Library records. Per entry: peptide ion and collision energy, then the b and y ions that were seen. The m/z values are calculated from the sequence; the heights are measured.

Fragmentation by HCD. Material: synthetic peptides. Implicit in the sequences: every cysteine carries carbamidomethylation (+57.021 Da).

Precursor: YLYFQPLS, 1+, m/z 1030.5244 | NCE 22
277.15=100 "b2"
316.19=240 "y3"
440.22=220 "b3"
444.25=170 "y4"
587.29=190 "b4"
591.31=90 "y5"
715.34=999 "b5"
754.38=70 "y6"
812.40=70 "b6"
925.48=210 "b7"

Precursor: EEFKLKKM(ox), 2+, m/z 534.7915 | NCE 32
166.05=639 "y1"
259.09=589 "b2"
294.15=529 "y2"
332.21=200 "y5^2"
405.75=999 "y6^2"
422.24=689 "y3"
452.27=150 "b7^2"
470.27=130 "y7^2"
534.26=130 "b4"
647.34=170 "b5"
663.42=500 "y5"
810.49=589 "y6"
903.53=150 "b7"

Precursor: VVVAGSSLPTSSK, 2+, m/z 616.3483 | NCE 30
147.11=20 "y1"
199.14=999 "b2"
234.14=20 "y2"
298.21=330 "b3"
321.18=40 "y3"
369.25=60 "b4"
422.22=20 "y4"
426.27=10 "b5"
467.75=10 "y10^2"
517.28=50 "y11^2"
519.28=539 "y5"
632.36=80 "y6"
719.39=110 "y7"
806.43=120 "y8"
863.45=619 "y9"
934.48=579 "y10"
1033.55=450 "y11"
1132.62=20 "y12"

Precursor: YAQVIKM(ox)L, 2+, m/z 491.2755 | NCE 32
132.10=270 "y1"
235.11=649 "b2"
279.14=679 "y2"
363.17=509 "b3"
407.23=999 "y3"
462.23=150 "b4"
520.32=490 "y4"
619.38=500 "y5"
747.44=270 "y6"
818.48=400 "y7"

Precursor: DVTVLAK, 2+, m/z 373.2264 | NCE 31
147.11=470 "y1"
215.10=300 "b2"
218.15=899 "y2"
316.15=50 "b3"
331.23=899 "y3"
430.30=230 "y4"
531.35=999 "y5"

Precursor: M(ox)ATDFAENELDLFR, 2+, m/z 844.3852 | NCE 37
175.12=420 "y1"
219.08=909 "b2"
320.13=130 "b3"
322.19=220 "y2"
435.15=170 "b4"
435.27=999 "y3"
550.30=250 "y4"
582.22=30 "b5"
663.38=320 "y5"
792.43=170 "y6"
906.47=470 "y7"
1035.51=460 "y8"
1106.55=689 "y9"
1253.62=410 "y10"
1368.64=270 "y11"
1469.69=200 "y12"
1540.73=40 "y13"

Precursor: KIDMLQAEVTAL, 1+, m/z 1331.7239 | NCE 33
357.21=230 "b3"
601.34=579 "b5"
729.40=579 "b6"
800.43=629 "b7"
929.48=999 "b8"
1028.54=849 "b9"
1129.59=310 "b10"
1200.63=240 "b11"

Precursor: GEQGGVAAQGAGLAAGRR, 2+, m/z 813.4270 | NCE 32
175.12=430 "y1"
187.07=160 "b2"
315.13=80 "b3"
372.15=50 "b4"
388.24=40 "y3"
429.17=80 "b5"
459.28=50 "y4"
478.77=40 "y10^2"
514.29=100 "y11^2"
528.24=80 "b6"
530.32=40 "y5"
549.81=140 "y12^2"
599.28=40 "b7"
599.34=70 "y13^2"
627.85=80 "y14^2"
656.37=260 "y15^2"
670.32=70 "b8"
700.42=50 "y7"
720.39=999 "y16^2"
771.46=50 "y8"
784.92=30 "y17^2"
798.37=60 "b9"
828.48=170 "y9"
956.54=100 "y10"
1027.58=110 "y11"
1096.54=30 "b13"
1098.61=170 "y12"
1254.70=30 "y14"
1311.72=60 "y15"
1451.73=140 "b17"

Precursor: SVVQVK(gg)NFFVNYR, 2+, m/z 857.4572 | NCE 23
175.12=170 "y1"
187.11=130 "b2"
286.18=100 "b3"
338.18=180 "y2"
414.23=160 "b4"
452.23=410 "y3"
513.30=310 "b5"
551.29=210 "y4"
698.36=260 "y5"
714.87=420 "y10^2"
755.44=230 "b6"
764.41=999 "y11^2"
845.43=180 "y6"
869.48=140 "b7"
959.47=519 "y7"
1016.55=180 "b8"
1163.62=210 "b9"
1201.61=579 "y8"
1262.69=310 "b10"
1300.68=420 "y9"
1428.74=240 "y10"

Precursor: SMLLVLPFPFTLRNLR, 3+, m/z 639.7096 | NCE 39
175.12=460 "y1"
219.08=559 "b2"
288.20=50 "y2"
332.16=420 "b3"
402.25=50 "y3"
445.25=110 "b4"
508.80=400 "y8^2"
544.32=40 "b5"
582.34=100 "y9^2"
630.86=999 "y10^2"
687.41=509 "y11^2"
736.94=360 "y12^2"
793.48=210 "y13^2"
815.46=70 "b14^2"
850.02=120 "y14^2"
1016.60=130 "y8"
1260.72=70 "y10"

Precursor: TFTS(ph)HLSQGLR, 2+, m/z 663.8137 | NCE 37
175.12=859 "y1"
249.12=999 "b2"
288.20=130 "y2"
345.22=370 "y3"
350.17=160 "b3"
473.28=450 "y4"
560.32=260 "y5"
673.40=240 "y6"
810.46=140 "y7"

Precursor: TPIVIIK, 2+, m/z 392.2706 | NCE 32
147.11=509 "y1"
199.11=180 "b2"
260.20=539 "y2"
312.19=110 "b3"
341.75=999 "y6^2"
373.28=300 "y3"
411.26=160 "b4"
472.35=659 "y4"
524.34=50 "b5"
585.43=509 "y5"
682.49=210 "y6"